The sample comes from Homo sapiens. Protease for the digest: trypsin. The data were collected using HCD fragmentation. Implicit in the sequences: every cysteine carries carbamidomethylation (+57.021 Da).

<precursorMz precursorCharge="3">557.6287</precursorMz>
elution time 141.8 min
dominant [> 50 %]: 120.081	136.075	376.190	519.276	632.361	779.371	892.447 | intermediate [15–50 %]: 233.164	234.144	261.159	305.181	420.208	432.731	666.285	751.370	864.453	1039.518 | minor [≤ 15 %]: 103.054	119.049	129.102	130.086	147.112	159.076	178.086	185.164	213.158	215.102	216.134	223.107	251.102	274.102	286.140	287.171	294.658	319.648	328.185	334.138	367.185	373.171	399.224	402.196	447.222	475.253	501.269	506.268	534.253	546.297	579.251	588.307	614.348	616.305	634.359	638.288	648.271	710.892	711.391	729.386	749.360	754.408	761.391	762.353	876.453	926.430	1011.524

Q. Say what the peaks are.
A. 120.08 (F immonium); 129.10 (y1-H2O); 130.09 (y1-NH3); 136.08 (Y immonium); 147.11 (y1); 159.08 (int AS); 185.16 (int LV-CO); 213.16 (int LV); 215.10 (int VD); 216.13 (y2-H2O); 223.11 (a2); 233.16 (int IF-CO); 234.14 (y2); 251.10 (b2); 261.16 (int IF); 274.10 (int DAS); 286.14 (int VDA); 287.17 (y3-H2O); 305.18 (y3); 328.19 (int LVD); 373.17 (int VDAS); 399.22 (int LVDA); 402.20 (y4-H2O); 420.21 (y4); 475.25 (int FLVD); 501.27 (y5-H2O); 519.28 (y5); 579.25 (b5); 614.35 (y6-H2O); 632.36 (y6); 638.29 (a6); 648.27 (b6-H2O); 666.29 (b6); 710.89 (y13++); 711.39 (y13++ isotope); 751.37 (a7); 754.41 (y14++); 779.37 (b7); 864.45 (a8); 892.45 (b8); 1011.52 (a9); 1039.52 (b9)

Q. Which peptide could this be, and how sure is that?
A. YSGRDSLIFLVDASK - 99%